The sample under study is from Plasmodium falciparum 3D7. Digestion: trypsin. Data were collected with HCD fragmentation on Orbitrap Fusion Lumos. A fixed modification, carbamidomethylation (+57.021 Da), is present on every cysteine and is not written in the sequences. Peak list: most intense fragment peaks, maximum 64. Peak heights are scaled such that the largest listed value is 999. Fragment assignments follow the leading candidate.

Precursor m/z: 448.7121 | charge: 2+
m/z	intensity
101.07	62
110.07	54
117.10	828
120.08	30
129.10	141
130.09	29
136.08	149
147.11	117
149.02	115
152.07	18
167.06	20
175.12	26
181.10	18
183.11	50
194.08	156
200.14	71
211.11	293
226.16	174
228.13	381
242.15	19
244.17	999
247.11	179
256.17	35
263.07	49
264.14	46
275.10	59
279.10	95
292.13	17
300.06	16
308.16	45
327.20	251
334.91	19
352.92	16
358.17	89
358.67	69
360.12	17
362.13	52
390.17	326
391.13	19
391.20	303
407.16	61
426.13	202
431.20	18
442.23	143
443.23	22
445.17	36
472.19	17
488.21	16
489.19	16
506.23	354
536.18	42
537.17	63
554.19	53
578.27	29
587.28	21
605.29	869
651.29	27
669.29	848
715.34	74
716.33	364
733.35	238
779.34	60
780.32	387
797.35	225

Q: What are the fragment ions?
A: [(244.17, "y2"), (605.29, "y5-CH4SO"), (669.29, "y5"), (780.32, "y6-NH3"), (228.13, "b2"), (506.23, "b4"), (390.17, "y6-H2O 2+"), (391.20, "b3"), (211.11, "b2-NH3"), (327.20, "y3-CH4SO"), (733.35, "y6-CH4SO"), (797.35, "y6"), (426.13, "int. YDM(ox)"), (226.16, "y2-H2O"), (136.08, "Y immonium"), (442.23, "y4-CH4SO"), (129.10, "y1-H2O"), (147.11, "y1"), (279.10, "int. YD"), (200.14, "a2"), (101.07, "Q immonium"), (407.16, "int. QYD"), (779.34, "y6-H2O"), (554.19, "int. QYDM(ox)"), (263.07, "int. DM(ox)"), (264.14, "int. QY-CO"), (130.09, "y1-NH3"), (651.29, "y5-H2O"), (360.12, "int. DM(ox)P"), (292.13, "int. QY"), (489.19, "b4-NH3"), (488.21, "b4-H2O")]

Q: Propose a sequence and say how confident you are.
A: VQYDM(ox)PK
Match confidence: secure
Close rivals: none found

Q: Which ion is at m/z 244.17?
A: The peak at m/z 244.17 comes from y2, that is, the last 2 residues (PK), charge 1+.

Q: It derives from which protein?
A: Ring-infected erythrocyte surface antigen (PF3D7_1149200, Q8IHN1), residues 222 to 228; it is shared, with other genes numbering 1.

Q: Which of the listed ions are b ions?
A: b2, b3 and b4.